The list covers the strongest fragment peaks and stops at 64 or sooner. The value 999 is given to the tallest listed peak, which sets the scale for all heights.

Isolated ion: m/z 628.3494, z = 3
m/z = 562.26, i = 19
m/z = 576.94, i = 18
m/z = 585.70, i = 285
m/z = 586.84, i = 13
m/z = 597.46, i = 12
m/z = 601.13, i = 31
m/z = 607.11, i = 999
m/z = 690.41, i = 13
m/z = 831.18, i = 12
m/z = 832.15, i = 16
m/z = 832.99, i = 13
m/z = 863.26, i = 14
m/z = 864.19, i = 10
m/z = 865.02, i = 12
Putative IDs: {"(tmt)-NK(tmt)PTM(ox)M(ox)GAGEK(tmt)": "about even, 60%"}
Precursor neutral mass: 1882.026 Da
Peaks accounted for: none made

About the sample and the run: Sample source (organism): Paratrimastix pyriformis. Conditions of this sample: material: cells; tmt channels: differential centrifugation subcellular fractions (LOPIT). The proteins underwent trypsin digestion. Mass spectrometer: Orbitrap Fusion. Fragmentation method: CID. Low-resolution MS/MS; allow 0.5 m/z on fragment masses.